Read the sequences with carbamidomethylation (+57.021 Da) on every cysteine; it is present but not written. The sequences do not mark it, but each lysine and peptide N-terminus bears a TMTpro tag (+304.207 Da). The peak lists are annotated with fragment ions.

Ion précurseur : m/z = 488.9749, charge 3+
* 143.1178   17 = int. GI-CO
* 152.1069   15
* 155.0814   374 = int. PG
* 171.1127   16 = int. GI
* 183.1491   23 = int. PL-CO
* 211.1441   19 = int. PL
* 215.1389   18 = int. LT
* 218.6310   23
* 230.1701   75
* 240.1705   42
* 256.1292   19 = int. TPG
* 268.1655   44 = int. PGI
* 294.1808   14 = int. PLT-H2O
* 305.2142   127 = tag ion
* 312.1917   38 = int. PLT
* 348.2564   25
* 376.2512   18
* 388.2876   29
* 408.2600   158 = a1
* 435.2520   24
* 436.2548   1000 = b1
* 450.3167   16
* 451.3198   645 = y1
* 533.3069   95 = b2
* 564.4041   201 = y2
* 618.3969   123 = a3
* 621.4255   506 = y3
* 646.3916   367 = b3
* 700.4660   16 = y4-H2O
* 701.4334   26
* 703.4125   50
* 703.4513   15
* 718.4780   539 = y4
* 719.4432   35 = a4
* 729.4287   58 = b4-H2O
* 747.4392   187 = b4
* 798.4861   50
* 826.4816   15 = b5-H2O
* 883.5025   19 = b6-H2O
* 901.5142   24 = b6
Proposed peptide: MPLTPGIK, probability 99%
Monoisotopic mass: 1463.9031 Da; Precursor mass error: -0.2 ppm; Share of listed intensity explained: 92%; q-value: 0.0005; From protein: Calcium-transporting ATPase (ATP2A2, A0A9F2R1C7); Location: 409-416; Taxon: Python bivittatus; Observed mass: 1463.903 Da

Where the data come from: Organism: Python bivittatus. Experimental condition: material: heart ventricle tissue; mixed: pooled feeding timepoints (TMT multiplex). Digestion enzyme: trypsin. The mass spectrometer was Q Exactive HF-X. Where isotope peaks gave a fragment's charge, it was converted to its singly charged m/z.